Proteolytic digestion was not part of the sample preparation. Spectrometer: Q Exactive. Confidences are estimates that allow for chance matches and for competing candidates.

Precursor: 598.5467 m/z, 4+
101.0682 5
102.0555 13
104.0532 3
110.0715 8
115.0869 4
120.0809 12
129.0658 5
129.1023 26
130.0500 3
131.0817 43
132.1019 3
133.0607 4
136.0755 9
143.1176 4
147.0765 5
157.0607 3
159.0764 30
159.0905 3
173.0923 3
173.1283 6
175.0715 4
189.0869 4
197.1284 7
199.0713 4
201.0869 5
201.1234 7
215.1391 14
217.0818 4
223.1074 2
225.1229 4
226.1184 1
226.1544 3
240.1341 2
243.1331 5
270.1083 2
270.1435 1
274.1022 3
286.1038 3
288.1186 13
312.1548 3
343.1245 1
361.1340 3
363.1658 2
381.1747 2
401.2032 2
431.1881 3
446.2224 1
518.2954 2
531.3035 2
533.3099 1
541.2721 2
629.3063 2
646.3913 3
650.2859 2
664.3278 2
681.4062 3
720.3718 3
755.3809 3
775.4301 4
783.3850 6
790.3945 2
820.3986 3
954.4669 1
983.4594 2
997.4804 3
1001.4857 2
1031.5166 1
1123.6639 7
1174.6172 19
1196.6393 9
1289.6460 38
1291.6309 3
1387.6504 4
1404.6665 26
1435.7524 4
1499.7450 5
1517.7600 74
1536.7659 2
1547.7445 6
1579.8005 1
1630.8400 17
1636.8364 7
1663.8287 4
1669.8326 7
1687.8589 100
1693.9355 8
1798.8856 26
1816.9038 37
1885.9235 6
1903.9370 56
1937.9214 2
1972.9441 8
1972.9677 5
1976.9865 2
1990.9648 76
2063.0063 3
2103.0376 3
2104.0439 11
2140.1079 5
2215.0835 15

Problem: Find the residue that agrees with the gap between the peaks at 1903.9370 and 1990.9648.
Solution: Spacing 87.0278 -> serine (S), residue mass 87.0320.

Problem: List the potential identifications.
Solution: {"SAELSSEGILDDRNEEKRITE": 0.99}

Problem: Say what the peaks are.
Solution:
102.0555: imm(E)
130.0500: y1-H2O
131.0817: a2
147.0765: internal SS-CO
157.0607: internal SS-H2O
159.0764: b2
173.0923: internal AE-CO
173.1283: internal LS-CO
175.0715: internal SS
189.0869: internal SE-CO
197.1284: internal IT-H2O
199.0713: internal SE-H2O
201.0869: internal AE
201.1234: internal LS
215.1391: internal IT
217.0818: internal SE
225.1229: internal EL-H2O
243.1331: internal EL
270.1083: b3-H2O
274.1022: internal SEG
288.1186: b3
361.1340: internal SSEG
401.2032: b4
518.2954: y4
646.3913: y5
664.3278: y17 3+
775.4301: y6
1001.4857: y8-NH3
1174.6172: y9
1289.6460: y10
1387.6504: y11-NH3
1404.6665: y11
1499.7450: y12-H2O
1517.7600: y12
1630.8400: y13
1687.8589: y14
1798.8856: y15-H2O
1816.9038: y15
1885.9235: y16-H2O
1903.9370: y16
1972.9677: y17-H2O
1990.9648: y17
2104.0439: y18
2215.0835: y19-H2O

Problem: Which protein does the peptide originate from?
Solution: Ezrin (Ezr, P26040), residues 500 to 520.

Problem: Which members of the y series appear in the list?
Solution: y4, y5, y6, y9, y10, y11, y12, y13, y14, y15, y16, y17 and y18.

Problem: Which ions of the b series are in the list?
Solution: b2, b3 and b4.

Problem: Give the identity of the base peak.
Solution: The m/z 1687.8589 peak is y14, meaning the last 14 residues (GILDDRNEEKRITE), charge 1+.